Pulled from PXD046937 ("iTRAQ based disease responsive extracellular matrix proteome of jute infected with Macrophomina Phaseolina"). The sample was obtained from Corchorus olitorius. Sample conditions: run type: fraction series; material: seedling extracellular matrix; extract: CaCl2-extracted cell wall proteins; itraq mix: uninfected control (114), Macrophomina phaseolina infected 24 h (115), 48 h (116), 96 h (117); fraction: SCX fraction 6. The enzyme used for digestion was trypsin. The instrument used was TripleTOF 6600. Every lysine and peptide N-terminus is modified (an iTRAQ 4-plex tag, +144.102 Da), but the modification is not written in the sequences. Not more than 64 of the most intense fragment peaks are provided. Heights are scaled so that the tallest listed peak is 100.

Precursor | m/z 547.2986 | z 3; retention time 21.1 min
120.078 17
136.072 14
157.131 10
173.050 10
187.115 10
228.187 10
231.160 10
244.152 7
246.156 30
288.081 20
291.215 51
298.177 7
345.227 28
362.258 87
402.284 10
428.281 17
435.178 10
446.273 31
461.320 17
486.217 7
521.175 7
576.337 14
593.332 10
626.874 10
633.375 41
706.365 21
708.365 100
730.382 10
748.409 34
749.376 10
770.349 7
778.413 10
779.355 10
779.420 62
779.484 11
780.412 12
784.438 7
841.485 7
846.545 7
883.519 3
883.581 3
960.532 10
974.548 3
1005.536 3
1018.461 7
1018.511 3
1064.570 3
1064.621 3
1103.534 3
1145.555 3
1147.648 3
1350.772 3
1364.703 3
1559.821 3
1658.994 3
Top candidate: TVTFDALDGDVAK
Confidence: 99%
Could also be: nothing close
Error: +1.9 ppm
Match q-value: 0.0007
Protein: Bet v I/Major latex protein domain-containing protein (COLO4_13148, A0A1R3JXY2)
Fragment annotation: 291.22: y1, 362.26: y2, 461.32: y3, 231.16: y3 2+, 576.34: y4, 633.38: y5, 748.41: y6, 246.16: b1, 345.23: b2, 446.27: b3, 593.33: b4, 708.37: b5, 779.42: b6, 1064.57: b9, 730.38: y6-H2O, 288.08: int. DGD, 120.08: immonium F, 780.41: b6 13C